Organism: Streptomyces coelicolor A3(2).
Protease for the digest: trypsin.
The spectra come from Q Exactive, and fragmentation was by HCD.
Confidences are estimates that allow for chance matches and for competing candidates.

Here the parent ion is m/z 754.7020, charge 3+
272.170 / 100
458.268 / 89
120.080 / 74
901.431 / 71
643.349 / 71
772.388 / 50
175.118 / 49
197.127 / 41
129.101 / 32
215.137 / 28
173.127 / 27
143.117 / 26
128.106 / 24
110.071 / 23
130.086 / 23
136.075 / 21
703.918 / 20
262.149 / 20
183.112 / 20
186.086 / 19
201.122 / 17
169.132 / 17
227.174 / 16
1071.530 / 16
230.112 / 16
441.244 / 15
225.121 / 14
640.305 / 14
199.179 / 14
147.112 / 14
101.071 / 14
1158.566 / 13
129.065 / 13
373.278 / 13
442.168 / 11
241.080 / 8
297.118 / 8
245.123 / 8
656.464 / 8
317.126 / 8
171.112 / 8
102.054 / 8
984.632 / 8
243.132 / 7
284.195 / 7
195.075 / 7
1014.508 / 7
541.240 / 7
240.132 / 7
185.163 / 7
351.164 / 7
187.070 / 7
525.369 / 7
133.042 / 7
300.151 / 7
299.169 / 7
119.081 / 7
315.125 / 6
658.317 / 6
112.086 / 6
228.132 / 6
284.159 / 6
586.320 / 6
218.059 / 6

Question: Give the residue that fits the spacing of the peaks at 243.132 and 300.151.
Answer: Measured gap 57.019 versus residue mass 57.021: a match to glycine (G).

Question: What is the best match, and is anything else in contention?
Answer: EIGC(+57.02)VVLGEFSGIEEGQPVSR, probability 0.99

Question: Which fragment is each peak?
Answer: y1 at 175.118; y2 at 262.149; y4 at 458.268; y5 at 586.320; y6 at 643.349; y7 at 772.388; y8 at 901.431; y9 at 1014.508; y10 at 1071.530; y11 at 1158.566; b2 at 243.132; b3 at 300.151; b6 at 658.317; y2-NH3 at 245.123; y4-NH3 at 441.244; b2-H2O at 225.121; b4-H2O at 442.168; b5-H2O at 541.240; b6-H2O at 640.305; a1 at 102.054; a2 at 215.137; int. IG-CO at 143.117; int. PV-CO at 169.132; int. IG at 171.112; int. GQ at 186.086; int. GE at 187.070; int. PV at 197.127; int. GC(+57.02) at 218.059; int. PVS at 284.159; int. EGQ-H2O at 297.118; int. EGQ at 315.125; int. GC(+57.02)V at 317.126; immonium Q at 101.071; immonium R-NH3 at 112.086; immonium F at 120.080; immonium C(cam) at 133.042